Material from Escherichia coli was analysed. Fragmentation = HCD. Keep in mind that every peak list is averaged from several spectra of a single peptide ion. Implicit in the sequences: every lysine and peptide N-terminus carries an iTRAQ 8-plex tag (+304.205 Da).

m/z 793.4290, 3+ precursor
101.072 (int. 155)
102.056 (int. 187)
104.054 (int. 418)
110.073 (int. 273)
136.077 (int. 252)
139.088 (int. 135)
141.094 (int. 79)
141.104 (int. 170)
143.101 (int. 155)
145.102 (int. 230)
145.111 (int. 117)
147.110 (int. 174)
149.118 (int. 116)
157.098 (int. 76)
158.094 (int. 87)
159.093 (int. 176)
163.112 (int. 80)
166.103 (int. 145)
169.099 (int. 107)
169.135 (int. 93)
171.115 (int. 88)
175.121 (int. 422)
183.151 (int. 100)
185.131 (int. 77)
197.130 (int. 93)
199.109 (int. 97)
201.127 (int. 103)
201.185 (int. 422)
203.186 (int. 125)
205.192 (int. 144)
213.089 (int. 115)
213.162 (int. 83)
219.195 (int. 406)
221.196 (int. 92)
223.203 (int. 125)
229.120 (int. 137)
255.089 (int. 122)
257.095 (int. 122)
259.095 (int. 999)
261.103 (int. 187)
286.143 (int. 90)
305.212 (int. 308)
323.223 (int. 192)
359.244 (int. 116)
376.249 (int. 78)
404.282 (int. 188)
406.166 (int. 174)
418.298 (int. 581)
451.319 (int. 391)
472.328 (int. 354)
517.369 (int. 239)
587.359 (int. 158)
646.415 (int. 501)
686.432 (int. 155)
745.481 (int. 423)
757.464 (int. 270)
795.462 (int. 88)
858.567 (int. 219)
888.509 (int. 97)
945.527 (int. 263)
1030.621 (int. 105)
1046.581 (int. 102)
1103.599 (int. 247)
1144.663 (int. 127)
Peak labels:
b1	418.298
b3	646.415
b4	745.481
y1	175.121
Imm-M	104.054
y4	472.328
intact tag	305.212
y7	757.464
y9	945.527
y11	1103.599
b2	517.369
b5	858.567
Imm-E	102.056
y5	587.359
y6	686.432
b8	1144.663
y3	359.244
b7	1030.621
y10	1046.581
y8	888.509
internal LGD	286.143
y1-NH3	158.094
First choice: IVEVLGDNMGTGMAVDIALR
Chance of being right: 99%
Chemical formula: C95[13C]7H176N27[15N]O32S2
Calculated mass: 2377.2652 Da
Matched intensity: 43%
Taxon: Escherichia coli
Order not shown by the fragments: G6-D7, A18-L19